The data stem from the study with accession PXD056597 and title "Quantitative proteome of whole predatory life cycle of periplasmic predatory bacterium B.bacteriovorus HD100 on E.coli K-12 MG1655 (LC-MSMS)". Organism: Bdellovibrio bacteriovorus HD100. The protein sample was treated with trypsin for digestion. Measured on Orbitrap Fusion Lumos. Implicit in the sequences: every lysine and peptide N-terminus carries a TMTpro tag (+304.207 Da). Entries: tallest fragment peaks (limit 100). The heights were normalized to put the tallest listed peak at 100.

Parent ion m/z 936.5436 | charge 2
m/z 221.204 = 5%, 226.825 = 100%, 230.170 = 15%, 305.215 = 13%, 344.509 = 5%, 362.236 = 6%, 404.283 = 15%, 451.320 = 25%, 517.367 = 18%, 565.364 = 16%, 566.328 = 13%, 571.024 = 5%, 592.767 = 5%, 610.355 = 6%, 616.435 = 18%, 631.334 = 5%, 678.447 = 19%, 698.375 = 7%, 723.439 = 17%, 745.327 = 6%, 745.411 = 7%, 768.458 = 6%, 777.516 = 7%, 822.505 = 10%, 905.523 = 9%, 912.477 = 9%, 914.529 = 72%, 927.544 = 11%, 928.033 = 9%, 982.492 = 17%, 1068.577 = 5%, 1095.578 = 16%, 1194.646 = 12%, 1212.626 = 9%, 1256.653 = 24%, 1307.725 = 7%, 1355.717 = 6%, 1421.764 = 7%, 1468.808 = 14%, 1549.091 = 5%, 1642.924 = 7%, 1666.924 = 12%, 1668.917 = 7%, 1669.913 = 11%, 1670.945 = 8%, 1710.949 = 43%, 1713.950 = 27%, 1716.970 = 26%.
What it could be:
#1 GGFSTNNIVLNK, 0.99
Calculated mass: 1871.0762 Da; Error: -1.9 ppm; Matched intensity: 25%; From protein: Uncharacterized protein (Bd3433, Q6MHV2); Protein's organism: Bdellovibrio bacteriovorus; Residues whose order the peaks leave open: G2-F3, S4-N7
Ions assigned:
- 305.215: whole tag
- 362.236: b1
- 451.320: y1
- 565.364: y2
- 566.328: b3
- 678.447: y3
- 777.516: y4
- 927.544: precursor-18(2+)
- 928.033: precursor-17(2+)
- 982.492: b7
- 1095.578: b8
- 1194.646: b9
- 1307.725: b10
- 1421.764: b11